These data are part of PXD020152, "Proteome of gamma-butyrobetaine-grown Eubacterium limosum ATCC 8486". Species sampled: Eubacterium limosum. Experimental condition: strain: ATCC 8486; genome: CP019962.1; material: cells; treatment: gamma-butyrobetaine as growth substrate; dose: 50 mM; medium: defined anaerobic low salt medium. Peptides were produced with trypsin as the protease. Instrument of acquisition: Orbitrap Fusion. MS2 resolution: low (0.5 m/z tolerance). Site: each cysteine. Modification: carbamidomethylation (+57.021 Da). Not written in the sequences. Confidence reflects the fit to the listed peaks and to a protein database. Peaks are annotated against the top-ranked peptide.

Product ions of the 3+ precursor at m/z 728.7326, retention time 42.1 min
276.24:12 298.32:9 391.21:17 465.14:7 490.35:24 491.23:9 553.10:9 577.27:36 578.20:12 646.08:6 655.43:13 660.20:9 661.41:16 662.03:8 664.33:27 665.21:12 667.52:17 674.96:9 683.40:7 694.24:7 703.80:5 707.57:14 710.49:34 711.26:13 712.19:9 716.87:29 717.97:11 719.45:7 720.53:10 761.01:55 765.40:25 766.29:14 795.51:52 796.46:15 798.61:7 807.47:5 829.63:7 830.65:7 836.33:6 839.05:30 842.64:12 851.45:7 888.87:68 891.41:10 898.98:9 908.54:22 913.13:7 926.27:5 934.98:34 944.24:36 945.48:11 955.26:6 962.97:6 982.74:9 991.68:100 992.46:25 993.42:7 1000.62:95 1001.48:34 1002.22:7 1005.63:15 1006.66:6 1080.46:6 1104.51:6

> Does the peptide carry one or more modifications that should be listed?
No, none to report.

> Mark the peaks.
276.24	y2
391.21	y3
490.35	y4
577.27	y5
664.33	y6
765.40	y7
836.33	y8
1080.46	y10
851.45	y16^2+
908.54	y17^2+
944.24	y18^2+
1000.62	y19^2+
298.32	b3
991.68	b10
553.10	b11^2+
674.96	b13^2+
761.01	b15^2+
955.26	b19^2+
1005.63	b20^2+
795.51	b16-H2O^2+
839.05	b17-H2O^2+
710.49	y13^2+ or b14^2+
491.23	y4 isotope
578.20	y5 isotope
665.21	y6 isotope
766.29	y7 isotope

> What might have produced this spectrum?
AILADAPILILDEATSSVDTR (prob. 0.85)

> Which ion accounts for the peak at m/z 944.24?
m/z 944.24 is labelled y18^2+, which refers to the last 18 residues (ADAPILILDEATSSVDTR), charge 2+.

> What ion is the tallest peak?
m/z 991.68 is due to b10, that is, the first 10 residues (AILADAPILI), charge 1+.

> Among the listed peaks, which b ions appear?
b3, b10, b11, b13, b15, b19 and b20.

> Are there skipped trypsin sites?
Zero.